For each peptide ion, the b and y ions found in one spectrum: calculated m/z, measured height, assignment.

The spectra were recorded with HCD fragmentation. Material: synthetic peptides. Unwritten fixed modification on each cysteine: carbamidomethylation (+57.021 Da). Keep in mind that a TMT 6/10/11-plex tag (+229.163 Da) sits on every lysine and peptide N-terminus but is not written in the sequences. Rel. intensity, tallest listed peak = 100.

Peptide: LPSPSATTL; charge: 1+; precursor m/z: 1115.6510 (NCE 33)
233.150 = 2 [y2]
334.197 = 2 [y3]
343.254 = 100 [b1]
440.307 = 11 [b2]
527.339 = 46 [b3]
589.319 = 46 [y6]
676.351 = 5 [y7]
711.424 = 14 [b5]
773.404 = 54 [y8]
782.461 = 18 [b6]
883.509 = 15 [b7]
984.556 = 10 [b8]

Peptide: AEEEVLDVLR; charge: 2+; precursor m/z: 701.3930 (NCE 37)
175.119 = 60 [y1]
288.203 = 7 [y2]
301.207 = 15 [b1]
387.271 = 90 [y3]
430.250 = 16 [b2]
502.298 = 6 [y4]
559.292 = 15 [b3]
615.382 = 5 [y5]
688.335 = 50 [b4]
714.451 = 13 [y6]
787.404 = 42 [b5]
843.493 = 10 [y7]
900.488 = 14 [b6]
972.536 = 13 [y8]
1015.515 = 100 [b7]
1101.579 = 13 [y9]
1114.583 = 17 [b8]

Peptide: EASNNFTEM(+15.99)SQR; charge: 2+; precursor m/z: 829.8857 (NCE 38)
175.119 = 71 [y1]
303.178 = 28 [y2]
359.213 = 100 [b1]
390.210 = 29 [y3]
430.250 = 49 [b2]
517.282 = 26 [b3]
537.245 = 7 [y4]
631.325 = 35 [b4]
745.368 = 64 [b5]
892.436 = 36 [b6]
993.484 = 23 [b7]
1122.526 = 27 [b8]
1300.559 = 3 [y11]

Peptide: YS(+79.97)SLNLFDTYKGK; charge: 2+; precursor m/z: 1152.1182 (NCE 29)
376.276 = 16 [y1]
393.234 = 20 [b1]
433.297 = 28 [y2]
560.232 = 16 [b2]
760.348 = 13 [b4]
790.555 = 17 [y3]
872.506 = 11 [y11^2]
874.391 = 16 [b5]
935.973 = 7 [b11^2]
953.618 = 13 [y4]
956.005 = 10 [y12^2]
987.475 = 11 [b6]
1054.666 = 100 [y5]
1169.693 = 27 [y6]
1249.570 = 42 [b8]
1316.761 = 26 [y7]
1429.846 = 11 [y8]
1543.888 = 17 [y9]
1744.005 = 14 [y11]

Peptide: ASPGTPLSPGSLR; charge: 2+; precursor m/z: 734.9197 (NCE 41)
175.119 = 69 [y1]
288.203 = 10 [y2]
301.207 = 100 [b1]
375.235 = 4 [y3]
388.239 = 90 [b2]
432.257 = 3 [y4]
529.309 = 47 [y5]
542.314 = 25 [b4]
616.341 = 26 [y6]
643.361 = 64 [b5]
729.425 = 7 [y7]
740.414 = 3 [b6]
826.478 = 61 [y8]
853.498 = 18 [b7]
927.526 = 5 [y9]
940.530 = 18 [b8]
984.547 = 13 [y10]
1037.583 = 10 [b9]
1081.600 = 55 [y11]
1094.604 = 2 [b10]
1168.632 = 22 [y12]
1181.636 = 2 [b11]